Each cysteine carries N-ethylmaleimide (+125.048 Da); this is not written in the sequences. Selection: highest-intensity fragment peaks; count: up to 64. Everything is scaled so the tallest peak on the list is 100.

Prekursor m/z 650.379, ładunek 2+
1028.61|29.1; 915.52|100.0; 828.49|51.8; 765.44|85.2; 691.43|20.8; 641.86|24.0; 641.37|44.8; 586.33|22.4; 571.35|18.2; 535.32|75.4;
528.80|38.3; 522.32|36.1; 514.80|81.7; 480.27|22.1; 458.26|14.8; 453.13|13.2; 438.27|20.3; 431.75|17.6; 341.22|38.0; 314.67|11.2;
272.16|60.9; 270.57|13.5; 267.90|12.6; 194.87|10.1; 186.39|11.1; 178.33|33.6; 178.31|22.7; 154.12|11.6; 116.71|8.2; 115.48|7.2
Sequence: TGILSHRPPPPK (confidence 99%)
Modifications: none; Matched intensity: 78%; Bond coverage: 9 of 11; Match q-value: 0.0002; Residues whose order the peaks leave open: T1-G2, P11-K12
Interpreted peaks:
y8 915.52
b7 765.44
y9²⁺ 514.80
y5 535.32
b3 272.16
y7 828.49
precursor-H2O²⁺ 641.37
b10²⁺ 528.80
y3 341.22
y9 1028.61
precursor-NH3²⁺ 641.86
b9²⁺ 480.27
y6 691.43
y4 438.27
y10²⁺ 571.35
b8²⁺ 431.75
y8²⁺ 458.26

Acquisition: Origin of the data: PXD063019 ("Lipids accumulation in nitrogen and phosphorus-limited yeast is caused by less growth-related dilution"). Organisms in this study: Yarrowia lipolytica and Rhodotorula toruloides. Sample conditions: strain: IFO0880; material: cells; method: label-free data-dependent acquisition, Orbitrap Fusion Lumos. Proteins were digested with trypsin. Fragmentation type: HCD.